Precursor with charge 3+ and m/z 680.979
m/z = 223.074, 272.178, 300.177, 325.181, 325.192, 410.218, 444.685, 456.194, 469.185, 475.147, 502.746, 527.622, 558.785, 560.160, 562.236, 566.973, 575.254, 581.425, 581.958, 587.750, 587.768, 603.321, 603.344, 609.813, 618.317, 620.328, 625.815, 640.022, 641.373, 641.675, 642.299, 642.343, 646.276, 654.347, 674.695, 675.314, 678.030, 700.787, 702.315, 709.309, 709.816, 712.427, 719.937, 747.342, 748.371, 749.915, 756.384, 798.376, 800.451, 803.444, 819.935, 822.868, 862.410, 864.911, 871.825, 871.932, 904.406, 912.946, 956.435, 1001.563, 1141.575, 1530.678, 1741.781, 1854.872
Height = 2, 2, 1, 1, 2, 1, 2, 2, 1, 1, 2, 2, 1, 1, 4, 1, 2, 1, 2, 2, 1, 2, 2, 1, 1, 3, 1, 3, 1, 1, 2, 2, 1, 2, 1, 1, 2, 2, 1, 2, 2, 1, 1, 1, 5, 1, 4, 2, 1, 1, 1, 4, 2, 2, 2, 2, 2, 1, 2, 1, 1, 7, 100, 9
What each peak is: 272.178 -> a(2); 300.177 -> b(2); 325.192 -> internal-LPN; 587.750 -> y(10)++; 675.314 -> precursor-NH3+++; 700.787 -> y(12)-NH3++; 709.309 -> y(12)++; 709.816 -> y(12)++ isotope; 756.384 -> y(7); 822.868 -> y(14)++; 1530.678 -> y(13); 1741.781 -> y(15); 1854.872 -> y(16)
Assignment: WLPNIQDC(+57.02)EEHSAQSAR, probable, 90%
Formula: C85H129N27O30S
Neutral mass: 2039.915 Da

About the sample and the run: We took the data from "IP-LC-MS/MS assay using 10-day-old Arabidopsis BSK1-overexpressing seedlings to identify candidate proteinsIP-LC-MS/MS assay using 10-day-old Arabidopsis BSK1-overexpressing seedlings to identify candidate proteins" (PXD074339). The analysed material came from Arabidopsis thaliana. Sample conditions: material: seedlings; time: 10 days; extract: anti-GFP immunoprecipitation. Protease: trypsin. Instrument: timsTOF Pro, CID.